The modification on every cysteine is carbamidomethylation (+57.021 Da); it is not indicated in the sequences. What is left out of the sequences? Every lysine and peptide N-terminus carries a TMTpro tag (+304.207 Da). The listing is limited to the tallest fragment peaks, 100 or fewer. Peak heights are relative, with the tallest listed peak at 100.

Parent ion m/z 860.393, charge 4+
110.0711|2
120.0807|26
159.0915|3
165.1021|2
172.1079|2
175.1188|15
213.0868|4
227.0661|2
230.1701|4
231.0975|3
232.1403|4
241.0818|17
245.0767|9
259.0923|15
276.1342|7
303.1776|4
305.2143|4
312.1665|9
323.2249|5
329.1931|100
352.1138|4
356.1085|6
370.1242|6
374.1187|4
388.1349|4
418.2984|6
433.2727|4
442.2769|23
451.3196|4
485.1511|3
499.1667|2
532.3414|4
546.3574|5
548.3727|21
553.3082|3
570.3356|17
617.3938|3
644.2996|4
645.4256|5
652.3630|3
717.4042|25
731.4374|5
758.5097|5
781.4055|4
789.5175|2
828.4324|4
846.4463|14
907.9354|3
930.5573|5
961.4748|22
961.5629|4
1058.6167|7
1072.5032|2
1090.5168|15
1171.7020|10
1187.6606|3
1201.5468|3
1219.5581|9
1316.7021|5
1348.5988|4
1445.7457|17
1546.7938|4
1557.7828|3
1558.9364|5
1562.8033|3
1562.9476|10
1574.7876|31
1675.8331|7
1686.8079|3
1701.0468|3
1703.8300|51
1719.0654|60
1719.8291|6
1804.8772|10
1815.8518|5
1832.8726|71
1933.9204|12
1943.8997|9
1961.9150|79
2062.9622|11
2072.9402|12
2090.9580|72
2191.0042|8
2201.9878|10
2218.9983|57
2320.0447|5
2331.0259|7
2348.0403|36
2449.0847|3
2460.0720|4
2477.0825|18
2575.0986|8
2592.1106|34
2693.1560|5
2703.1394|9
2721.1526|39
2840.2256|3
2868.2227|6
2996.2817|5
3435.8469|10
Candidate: LQANWNREEEEEEEEEEDEFQIPGR 99%
Modified residues: only the fixed ones
Chemical formula: C139[13C]7H217N37[15N]2O57
Theoretical neutral mass: 3437.5456 Da
Bond coverage: 22 of 24
Protein: Spartin (Spart, E9PT90)
Location: 340-364
Species: Rattus norvegicus
Neutral mass: 3437.543 Da
Residues whose order the peaks leave open: W5-R7
Explained peaks: y1 at 175.1188 | y2 at 232.1403 | y3 at 329.1931 | y3++ at 165.1021 | y4 at 442.2769 | y5 at 570.3356 | y6 at 717.4042 | y7 at 846.4463 | y8 at 961.4748 | y9 at 1090.5168 | y10 at 1219.5581 | y11 at 1348.5988 | b1 at 418.2984 | b2 at 546.3574 | b3 at 617.3938 | b4 at 731.4374 | b7 at 1187.6606 | b8 at 1316.7021 | b9 at 1445.7457 | b10 at 1574.7876 | b11 at 1703.8300 | b12 at 1832.8726 | b13 at 1961.9150 | b14 at 2090.9580 | y3-NH3 at 312.1665 | y5-NH3 at 553.3082 | y7-H2O at 828.4324 | y9-H2O at 1072.5032 | y10-H2O at 1201.5468 | b11-NH3 at 1686.8079 | b12-NH3 at 1815.8518 | b12-H2O++ at 907.9354 | b13-H2O at 1943.8997 | b14-H2O at 2072.9402 | b15-H2O at 2201.9878 | b16-H2O at 2331.0259 | b17-H2O at 2460.0720 | b18-H2O at 2575.0986 | a10 at 1546.7938 | a11 at 1675.8331 | a12 at 1804.8772 | a13 at 1933.9204 | a14 at 2062.9622 | int(ED-H2O) at 227.0661 | int(EE-CO) at 231.0975 | int(EE-H2O) at 241.0818 | int(ED) at 245.0767 | int(EE) at 259.0923 | int(FQ) at 276.1342 | int(EED-H2O) at 356.1085 | int(EEE-H2O) at 370.1242 | int(EED) at 374.1187 | int(EEE) at 388.1349 | imm. F at 120.0807 | imm. W at 159.0915 | whole tag at 305.2143
Likely co-fragmented peptide: QVLLGDQIPK, 2+, precursor 860.04. Ions: y1 at 451.3196 | b2 at 532.3414 | y2 at 548.3727 | b3 at 645.4256 | b4 at 758.5097 | y4 at 789.5175 | b6 at 930.5573 | y6 at 961.5629 | b7 at 1058.6167 | b8 at 1171.7020

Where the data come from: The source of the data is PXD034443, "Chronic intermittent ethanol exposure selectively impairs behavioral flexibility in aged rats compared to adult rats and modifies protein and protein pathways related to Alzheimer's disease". The sample is from Rattus norvegicus. Sample details: material: hippocampus; time: young adult (8 weeks old at start); tmt mix: ethanol gavage and water gavage rats; fraction: 9. Digest: trypsin. The mass spectrometer used for acquisition was Q Exactive HF.